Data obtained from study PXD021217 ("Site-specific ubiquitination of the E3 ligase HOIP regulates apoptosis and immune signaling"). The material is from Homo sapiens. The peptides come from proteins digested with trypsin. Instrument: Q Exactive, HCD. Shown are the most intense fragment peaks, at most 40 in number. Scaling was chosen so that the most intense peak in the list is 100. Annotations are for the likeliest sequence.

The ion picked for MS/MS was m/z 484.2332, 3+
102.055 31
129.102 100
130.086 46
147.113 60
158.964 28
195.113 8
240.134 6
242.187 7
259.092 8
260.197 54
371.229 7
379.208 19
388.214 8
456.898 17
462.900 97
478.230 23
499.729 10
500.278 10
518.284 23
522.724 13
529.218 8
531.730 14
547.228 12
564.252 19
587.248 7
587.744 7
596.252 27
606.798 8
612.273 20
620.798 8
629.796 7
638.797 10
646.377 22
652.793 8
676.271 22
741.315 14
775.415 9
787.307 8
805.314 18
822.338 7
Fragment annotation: 147.113 (y1 +K), 260.197 (y2 +L), 518.284 (y4 +EE), 646.377 (y5 +K), 775.415 (y6 +E), 388.214 (y6++), 547.228 (b4), 676.271 (b5 +E), 805.314 (b6 +E), 531.730 (b8++ +KE), 596.252 (b9++ +E), 652.793 (b10++ +L), 129.102 (y1-H2O), 130.086 (y1-NH3), 242.187 (y2-H2O), 371.229 (y3-H2O), 379.208 (y6-H2O++), 529.218 (b4-H2O), 612.273 (b5-CH4SO), 741.315 (b6-CH4SO), 787.307 (b6-H2O), 522.724 (b8-H2O++), 587.248 (b9-H2O++), 587.744 (b9-NH3++), 102.055 (a1), 462.900 (p-CH4SO+++), 478.230 (p-H2O+++), 259.092 (int. EE)
First choice: ERM[Oxidation]NEEKEELK 99%
Error: +0.6 ppm
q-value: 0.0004
From protein: TNFAIP3-interacting protein 1 (TNIP1, Q15025)
Position in protein: 481-491
Observed mass: 1449.678 Da